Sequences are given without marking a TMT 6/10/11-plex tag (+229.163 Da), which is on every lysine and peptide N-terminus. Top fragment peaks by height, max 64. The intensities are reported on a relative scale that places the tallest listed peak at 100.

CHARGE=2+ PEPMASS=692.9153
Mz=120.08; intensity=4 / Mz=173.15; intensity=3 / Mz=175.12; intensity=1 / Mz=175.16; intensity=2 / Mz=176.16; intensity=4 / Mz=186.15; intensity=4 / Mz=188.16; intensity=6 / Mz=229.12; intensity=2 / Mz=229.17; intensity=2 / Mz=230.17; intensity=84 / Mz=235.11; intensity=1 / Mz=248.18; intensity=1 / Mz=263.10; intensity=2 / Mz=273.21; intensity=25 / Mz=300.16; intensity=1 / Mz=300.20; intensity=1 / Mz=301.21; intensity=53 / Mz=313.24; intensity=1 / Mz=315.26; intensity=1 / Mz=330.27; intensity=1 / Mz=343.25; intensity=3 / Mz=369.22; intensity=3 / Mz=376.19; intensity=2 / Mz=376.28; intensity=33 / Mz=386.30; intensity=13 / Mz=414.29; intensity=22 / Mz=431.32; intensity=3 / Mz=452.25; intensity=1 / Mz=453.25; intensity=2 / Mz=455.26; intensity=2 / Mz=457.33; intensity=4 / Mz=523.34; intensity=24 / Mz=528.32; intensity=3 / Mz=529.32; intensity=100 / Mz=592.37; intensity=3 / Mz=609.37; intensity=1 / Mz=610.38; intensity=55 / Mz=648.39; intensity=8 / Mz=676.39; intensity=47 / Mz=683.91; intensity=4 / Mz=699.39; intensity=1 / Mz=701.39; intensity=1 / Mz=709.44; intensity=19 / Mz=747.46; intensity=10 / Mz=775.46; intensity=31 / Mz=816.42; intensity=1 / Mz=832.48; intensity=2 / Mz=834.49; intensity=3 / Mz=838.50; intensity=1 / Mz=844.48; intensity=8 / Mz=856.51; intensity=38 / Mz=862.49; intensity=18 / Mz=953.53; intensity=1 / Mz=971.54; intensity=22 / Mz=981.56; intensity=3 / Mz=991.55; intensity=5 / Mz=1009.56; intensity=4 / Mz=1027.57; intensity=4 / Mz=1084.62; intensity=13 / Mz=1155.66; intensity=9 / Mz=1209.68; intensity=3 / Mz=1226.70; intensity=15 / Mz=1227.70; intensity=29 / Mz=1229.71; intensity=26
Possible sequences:
1. AIDFVSFK [99%]
PTMs: only the fixed ones
Elemental formula: C61[13C]8H107N11[15N]2O16
Theoretical neutral mass: 1383.8168 Da
Precursor mass error: -0.5 ppm
Explained intensity: 82%
Bond coverage: 7 of 7
Observed mass: 1383.816 Da
Order taken from the database: none
Peak assignments: 376.28 y1; 523.34 y2; 610.38 y3; 709.44 y4; 856.51 y5; 971.54 y6; 1084.62 y7; 301.21 b1; 414.29 b2; 529.32 b3; 676.39 b4; 775.46 b5; 862.49 b6; 1009.56 b7; 592.37 y3-H2O; 838.50 y5-H2O; 953.53 y6-H2O; 844.48 b6-H2O; 991.55 b7-H2O; 273.21 a1; 386.30 a2; 648.39 a4; 747.46 a5; 834.49 a6; 981.56 a7; 683.91 prec-H2O(2+); 229.12 int. ID; 235.11 int. SF; 263.10 int. DF; 376.19 int. IDF; 120.08 imm(F); 230.17 intact tag

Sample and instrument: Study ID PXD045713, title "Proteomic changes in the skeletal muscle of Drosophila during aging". Organism(s): Drosophila melanogaster. Conditions of this sample: run type: fraction series; strain: w1118; material: thorax (skeletal muscle), male; mixed conditions: age 1 week and 8 weeks; fraction: 7. The enzyme used for digestion was trypsin. Instrument: Orbitrap Fusion (fragmentation by HCD).